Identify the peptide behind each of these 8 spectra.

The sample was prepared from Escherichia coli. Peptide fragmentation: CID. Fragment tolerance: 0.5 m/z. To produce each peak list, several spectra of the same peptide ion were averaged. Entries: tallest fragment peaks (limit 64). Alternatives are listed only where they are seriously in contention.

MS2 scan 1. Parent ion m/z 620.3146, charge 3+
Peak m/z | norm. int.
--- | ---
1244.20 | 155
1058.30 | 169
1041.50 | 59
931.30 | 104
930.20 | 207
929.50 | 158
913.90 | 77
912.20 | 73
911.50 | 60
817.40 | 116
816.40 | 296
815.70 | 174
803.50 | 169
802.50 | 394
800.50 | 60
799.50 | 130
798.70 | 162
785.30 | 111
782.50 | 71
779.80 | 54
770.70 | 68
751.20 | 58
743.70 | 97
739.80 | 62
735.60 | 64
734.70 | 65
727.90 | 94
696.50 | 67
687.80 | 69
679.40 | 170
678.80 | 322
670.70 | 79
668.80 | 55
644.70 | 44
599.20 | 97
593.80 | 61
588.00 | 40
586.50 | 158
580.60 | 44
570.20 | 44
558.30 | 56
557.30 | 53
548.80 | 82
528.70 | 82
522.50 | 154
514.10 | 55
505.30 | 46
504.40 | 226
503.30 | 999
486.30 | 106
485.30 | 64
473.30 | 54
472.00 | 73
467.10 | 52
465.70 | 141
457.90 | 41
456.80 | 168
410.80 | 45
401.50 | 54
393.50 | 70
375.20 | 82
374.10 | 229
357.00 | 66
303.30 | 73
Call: TQLENTEIQWLEAQR
Match confidence: confident
Elemental formula: C80H127N23O28
Stretches of unproven order: T1-Q2, L3-E7, W10-L11, Q14-R15
Interpreted peaks:
303.30 y2
465.70 y7²⁺ or b8²⁺
485.30 y4-H2O
486.30 y4-NH3
503.30 y4
504.40 y4 M+1
522.50 y8²⁺
558.30 a5
678.80 b11²⁺
743.70 b12²⁺
802.50 y6
803.50 y6 M+1
815.70 y13²⁺
816.40 b7
817.40 b7 M+1
911.50 b8-H2O
929.50 b8

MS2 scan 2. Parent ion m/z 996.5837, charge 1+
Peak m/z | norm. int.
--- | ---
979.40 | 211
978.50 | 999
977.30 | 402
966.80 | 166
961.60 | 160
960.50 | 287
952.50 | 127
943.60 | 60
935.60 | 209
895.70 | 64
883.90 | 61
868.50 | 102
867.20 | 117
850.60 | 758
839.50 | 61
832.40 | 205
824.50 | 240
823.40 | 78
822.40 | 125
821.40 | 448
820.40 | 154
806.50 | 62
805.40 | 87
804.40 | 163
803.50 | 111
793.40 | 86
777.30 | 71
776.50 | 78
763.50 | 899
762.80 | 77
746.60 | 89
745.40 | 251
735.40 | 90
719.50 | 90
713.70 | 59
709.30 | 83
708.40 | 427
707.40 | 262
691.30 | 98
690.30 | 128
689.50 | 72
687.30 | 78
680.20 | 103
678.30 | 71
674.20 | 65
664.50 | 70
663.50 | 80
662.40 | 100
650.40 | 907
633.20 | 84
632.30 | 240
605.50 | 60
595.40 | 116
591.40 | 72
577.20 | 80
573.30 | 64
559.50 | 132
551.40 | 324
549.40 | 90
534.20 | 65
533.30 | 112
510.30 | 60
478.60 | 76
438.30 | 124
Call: TAHQLVLSK
Match confidence: confident
Elemental formula: C44H77N13O13
Stretches of unproven order: T1-A2, H3-Q4
Interpreted peaks:
438.30 b4
533.30 b5-H2O
551.40 b5
559.50 y5
650.40 b6
763.50 b7
824.50 y7
850.60 b8

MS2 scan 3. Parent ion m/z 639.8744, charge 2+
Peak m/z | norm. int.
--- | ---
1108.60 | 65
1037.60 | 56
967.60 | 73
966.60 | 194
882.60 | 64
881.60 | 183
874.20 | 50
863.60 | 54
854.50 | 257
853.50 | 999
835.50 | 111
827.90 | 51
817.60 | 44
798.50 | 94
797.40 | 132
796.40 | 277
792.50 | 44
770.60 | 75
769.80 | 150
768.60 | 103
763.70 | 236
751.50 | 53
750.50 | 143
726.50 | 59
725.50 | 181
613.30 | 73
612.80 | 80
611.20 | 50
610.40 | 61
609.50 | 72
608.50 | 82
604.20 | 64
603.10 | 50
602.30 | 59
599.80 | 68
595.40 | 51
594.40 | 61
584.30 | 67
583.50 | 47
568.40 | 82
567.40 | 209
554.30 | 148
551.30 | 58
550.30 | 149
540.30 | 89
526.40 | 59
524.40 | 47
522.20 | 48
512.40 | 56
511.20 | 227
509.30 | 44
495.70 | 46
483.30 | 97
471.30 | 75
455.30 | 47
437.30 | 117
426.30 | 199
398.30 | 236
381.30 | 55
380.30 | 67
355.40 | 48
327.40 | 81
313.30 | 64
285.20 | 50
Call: VAAALGATLLLEH
Match confidence: confident
Elemental formula: C58H99N15O17
Stretches of unproven order: V1-A2, T8-L9, L11-H13
Interpreted peaks:
313.30 b4
380.30 y3-H2O
398.30 y3 or a5
426.30 b5
455.30 a6
483.30 b6
511.20 y4
526.40 a7
554.30 b7
725.50 y6
726.50 y6 M+1
750.50 b9-H2O
751.50 b9-H2O M+1
768.60 b9
796.40 y7
797.40 y7 M+1
835.50 y8-H2O
853.50 y8
854.50 y8 M+1
863.60 b10-H2O
881.60 b10
882.60 b10 M+1
966.60 y9
967.60 y9 M+1
1037.60 y10
1108.60 y11

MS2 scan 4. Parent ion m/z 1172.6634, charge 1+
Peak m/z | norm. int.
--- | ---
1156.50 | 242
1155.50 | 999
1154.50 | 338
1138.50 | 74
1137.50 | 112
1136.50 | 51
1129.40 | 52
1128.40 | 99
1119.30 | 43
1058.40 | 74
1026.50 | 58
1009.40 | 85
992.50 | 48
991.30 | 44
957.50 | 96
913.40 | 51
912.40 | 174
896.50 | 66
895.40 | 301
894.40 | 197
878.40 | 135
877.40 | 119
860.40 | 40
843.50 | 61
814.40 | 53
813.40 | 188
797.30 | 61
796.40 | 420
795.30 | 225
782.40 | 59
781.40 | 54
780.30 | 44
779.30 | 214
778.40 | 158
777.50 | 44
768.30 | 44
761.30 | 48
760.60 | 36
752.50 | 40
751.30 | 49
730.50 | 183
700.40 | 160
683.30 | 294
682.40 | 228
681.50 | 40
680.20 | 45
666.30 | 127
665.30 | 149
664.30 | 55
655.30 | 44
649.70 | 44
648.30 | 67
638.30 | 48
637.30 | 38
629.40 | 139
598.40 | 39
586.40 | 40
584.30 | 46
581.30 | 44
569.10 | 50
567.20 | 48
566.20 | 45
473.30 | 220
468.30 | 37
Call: NTNITGVIVNK
Match confidence: confident
Elemental formula: C50H89N15O17
Stretches of unproven order: N1-T2, N3-I4, G6-V7, N10-K11
Interpreted peaks:
473.30 y4
629.40 y6
682.40 b7-H2O
700.40 b7
730.50 y7
796.40 b8-NH3
797.30 b8-NH3 M+1
813.40 b8
814.40 b8 M+1
894.40 b9-H2O
895.40 b9-NH3
896.50 b9-NH3 M+1
912.40 b9
913.40 b9 M+1
957.50 y9
1154.50 precursor-H2O

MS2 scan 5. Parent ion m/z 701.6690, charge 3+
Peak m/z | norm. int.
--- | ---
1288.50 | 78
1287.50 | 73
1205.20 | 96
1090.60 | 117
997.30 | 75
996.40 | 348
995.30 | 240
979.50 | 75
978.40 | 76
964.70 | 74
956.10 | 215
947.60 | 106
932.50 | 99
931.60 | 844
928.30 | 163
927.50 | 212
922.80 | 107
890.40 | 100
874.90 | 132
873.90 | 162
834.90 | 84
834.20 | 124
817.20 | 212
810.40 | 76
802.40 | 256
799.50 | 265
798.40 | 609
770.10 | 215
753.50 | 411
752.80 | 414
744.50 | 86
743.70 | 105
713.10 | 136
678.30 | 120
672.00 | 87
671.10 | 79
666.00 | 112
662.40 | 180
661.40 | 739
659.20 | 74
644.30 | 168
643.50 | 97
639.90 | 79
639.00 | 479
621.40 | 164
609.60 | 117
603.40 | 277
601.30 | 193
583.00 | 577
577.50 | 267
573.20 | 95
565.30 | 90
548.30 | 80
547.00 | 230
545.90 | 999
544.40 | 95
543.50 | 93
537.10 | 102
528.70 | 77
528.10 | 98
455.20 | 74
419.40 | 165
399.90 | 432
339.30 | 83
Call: QLDNKDIADYEHNQLMR
Match confidence: confident
Elemental formula: C88H139N27O31S
Stretches of unproven order: D6-I7, N13-Q14, L15-R17
Interpreted peaks:
339.30 b3-H2O
399.90 y6²⁺
419.40 y3
545.90 y8²⁺
583.00 y14³⁺
603.40 y9²⁺
621.40 y15³⁺
639.00 y10²⁺
659.20 y16³⁺
661.40 y5
662.40 y5 M+1
713.10 b12-H2O²⁺
752.80 y12²⁺
770.10 b13-H2O²⁺
798.40 y6
810.40 b7-NH3
817.20 y13²⁺
873.90 y14²⁺
927.50 y7
931.60 y15²⁺
956.10 b16-H2O²⁺
1090.60 y8

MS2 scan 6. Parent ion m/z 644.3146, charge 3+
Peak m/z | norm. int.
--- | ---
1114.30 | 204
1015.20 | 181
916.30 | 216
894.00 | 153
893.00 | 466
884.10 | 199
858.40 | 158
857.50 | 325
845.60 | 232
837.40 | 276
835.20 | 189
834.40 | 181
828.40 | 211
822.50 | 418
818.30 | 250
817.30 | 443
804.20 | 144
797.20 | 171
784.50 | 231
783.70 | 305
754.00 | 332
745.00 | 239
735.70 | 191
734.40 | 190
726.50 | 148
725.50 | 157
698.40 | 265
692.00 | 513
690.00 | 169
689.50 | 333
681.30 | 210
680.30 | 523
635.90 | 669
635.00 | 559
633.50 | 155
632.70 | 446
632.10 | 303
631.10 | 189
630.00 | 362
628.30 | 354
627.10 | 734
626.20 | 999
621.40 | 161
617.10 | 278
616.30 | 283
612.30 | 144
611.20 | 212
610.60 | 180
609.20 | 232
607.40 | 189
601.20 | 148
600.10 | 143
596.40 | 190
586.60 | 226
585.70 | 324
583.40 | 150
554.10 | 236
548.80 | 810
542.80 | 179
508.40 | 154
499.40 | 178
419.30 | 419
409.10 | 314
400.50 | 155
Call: TGEHEVSFQVHSEVFAK
Match confidence: confident
Elemental formula: C86H127N23O28
Stretches of unproven order: T1-E3, V6-S7, F8-Q9, S12-E13
Interpreted peaks:
499.40 b9-H2O²⁺
508.40 b9²⁺
548.80 y14³⁺ or b10-H2O²⁺
554.10 b5
596.40 y10²⁺
626.20 b11²⁺
680.30 y6
681.30 y6 M+1
689.50 y12²⁺
725.50 b13-H2O²⁺
734.40 b13²⁺
754.00 y13²⁺
783.70 b14²⁺
817.30 y7
818.30 y7 M+1
822.50 y14²⁺
857.50 b15²⁺
884.10 b16-H2O²⁺
893.00 b16²⁺
916.30 y8

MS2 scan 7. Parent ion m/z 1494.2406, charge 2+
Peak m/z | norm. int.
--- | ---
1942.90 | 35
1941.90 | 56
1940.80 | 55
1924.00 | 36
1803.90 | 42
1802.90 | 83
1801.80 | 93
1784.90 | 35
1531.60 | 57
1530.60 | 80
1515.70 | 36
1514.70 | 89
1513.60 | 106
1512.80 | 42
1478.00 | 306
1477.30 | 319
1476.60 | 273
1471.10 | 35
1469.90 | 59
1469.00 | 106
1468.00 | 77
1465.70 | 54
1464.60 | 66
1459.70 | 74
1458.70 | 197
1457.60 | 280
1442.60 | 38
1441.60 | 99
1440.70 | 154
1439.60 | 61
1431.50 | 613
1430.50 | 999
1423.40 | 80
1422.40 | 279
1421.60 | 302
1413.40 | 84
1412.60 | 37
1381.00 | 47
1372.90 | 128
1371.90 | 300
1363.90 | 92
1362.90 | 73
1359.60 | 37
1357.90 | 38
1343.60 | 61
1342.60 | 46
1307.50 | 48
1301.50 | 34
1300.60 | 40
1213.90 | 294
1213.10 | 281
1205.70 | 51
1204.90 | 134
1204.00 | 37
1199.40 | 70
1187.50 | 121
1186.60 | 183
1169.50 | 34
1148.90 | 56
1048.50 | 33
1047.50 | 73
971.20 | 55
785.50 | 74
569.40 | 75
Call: RAVIESENSAERDQLLENLQEGMEVK
Match confidence: probable
Elemental formula: C123H207N37O47S
Stretches of unproven order: R1-E5, S6-E7, N8-E11, Q14-E17, N18-E21, G22-V25
Interpreted peaks:
569.40 b5
785.50 b7
1047.50 y9
1048.50 y9 M+1
1169.50 b11-NH3
1186.60 b11
1187.50 b11 M+1
1213.10 b21²⁺
1342.60 b12
1371.90 b24²⁺ or y24-H2O²⁺
1421.60 b25²⁺
1439.60 b13-H2O
1440.70 b13-NH3
1441.60 b13-NH3 M+1
1457.60 b13
1458.70 b13 M+1
1512.80 y13-H2O
1513.60 y13-NH3
1514.70 y13-NH3 M+1
1530.60 y13
1531.60 y13 M+1
1784.90 y15-NH3
1801.80 y15
1802.90 y15 M+1
1924.00 b17-NH3
1940.80 b17
1941.90 b17 M+1

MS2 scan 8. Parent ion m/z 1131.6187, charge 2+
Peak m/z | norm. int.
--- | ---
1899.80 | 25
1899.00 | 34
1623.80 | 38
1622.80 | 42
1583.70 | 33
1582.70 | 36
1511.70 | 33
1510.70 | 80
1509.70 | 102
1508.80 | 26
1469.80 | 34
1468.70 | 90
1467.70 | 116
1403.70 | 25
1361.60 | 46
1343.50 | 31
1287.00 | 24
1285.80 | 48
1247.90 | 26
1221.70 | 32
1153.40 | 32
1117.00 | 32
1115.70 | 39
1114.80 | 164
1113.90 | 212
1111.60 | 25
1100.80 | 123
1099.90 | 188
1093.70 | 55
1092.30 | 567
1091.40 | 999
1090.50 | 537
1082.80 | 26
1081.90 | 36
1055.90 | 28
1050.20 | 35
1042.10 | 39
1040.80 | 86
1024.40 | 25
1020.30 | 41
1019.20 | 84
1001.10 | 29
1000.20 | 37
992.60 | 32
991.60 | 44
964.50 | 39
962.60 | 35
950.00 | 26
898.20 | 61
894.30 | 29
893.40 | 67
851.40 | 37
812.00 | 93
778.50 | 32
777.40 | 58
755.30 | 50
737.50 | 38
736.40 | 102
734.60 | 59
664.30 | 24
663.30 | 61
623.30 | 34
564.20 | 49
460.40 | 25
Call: QPLELVDM[+15.9949]VEKLDLYITVK
Match confidence: confident
Elemental formula: C103H172N22O32S
Stretches of unproven order: Q1-P2, E4-V6, M8-V9, E10-K11, I16-K19
Interpreted peaks:
460.40 y4
564.20 b5-NH3
623.30 y5
663.30 b6-NH3
664.30 b6-NH3 M+1
736.40 y6
737.50 y6 M+1
777.40 b7-H2O
851.40 y7
962.60 y16²⁺
964.50 y8
1019.20 y17²⁺
1024.40 b9-NH3
1153.40 b10-NH3
1221.70 y10
1467.70 y12
1468.70 y12 M+1
1508.80 b13-H2O
1509.70 b13-NH3
1510.70 b13-NH3 M+1
1582.70 y13
1583.70 y13 M+1
1622.80 b14-NH3
1623.80 b14-NH3 M+1
1899.00 b16-NH3
1899.80 b16-NH3 M+1